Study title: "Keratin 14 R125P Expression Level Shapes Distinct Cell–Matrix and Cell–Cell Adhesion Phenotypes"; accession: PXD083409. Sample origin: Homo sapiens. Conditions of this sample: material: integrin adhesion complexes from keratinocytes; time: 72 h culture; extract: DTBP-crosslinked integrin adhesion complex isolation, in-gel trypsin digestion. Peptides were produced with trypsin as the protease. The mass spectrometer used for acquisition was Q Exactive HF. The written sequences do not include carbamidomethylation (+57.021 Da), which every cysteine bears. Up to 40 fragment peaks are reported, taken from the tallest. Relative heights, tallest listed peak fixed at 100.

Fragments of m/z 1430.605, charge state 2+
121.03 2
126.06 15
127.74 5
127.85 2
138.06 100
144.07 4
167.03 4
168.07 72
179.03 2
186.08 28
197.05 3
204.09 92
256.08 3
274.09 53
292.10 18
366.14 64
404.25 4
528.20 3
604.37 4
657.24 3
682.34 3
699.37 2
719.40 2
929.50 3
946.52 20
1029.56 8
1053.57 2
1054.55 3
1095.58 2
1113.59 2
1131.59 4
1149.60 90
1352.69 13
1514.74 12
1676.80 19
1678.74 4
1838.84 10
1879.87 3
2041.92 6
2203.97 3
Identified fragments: y4 404.25, y6 +TV 604.37, y7 +D 719.40, b7 699.37, b7-NH3 682.34, oxonium HexNAc fragment 138.06, oxonium HexNAc fragment 144.07, oxonium HexNAc-2H2O 168.07, oxonium HexNAc-H2O 186.08, oxonium HexNAc 204.09, oxonium NeuAc-H2O 274.09, oxonium NeuAc 292.10, oxonium HexHexNAc 366.14, oxonium Hex2HexNAc 528.20, oxonium HexHexNAcNeuAc 657.24, Y0 946.52, Y1 1149.60, Y2 1352.69, Y3 1514.74, Y4 1676.80, Y5 1838.84
Interpretation: LN(HexNAc4Hex5NeuAc1)DTVGVTK
Probability: 90%
Modifications: an N-glycan of composition HexNAc4Hex5NeuAc1 on N2
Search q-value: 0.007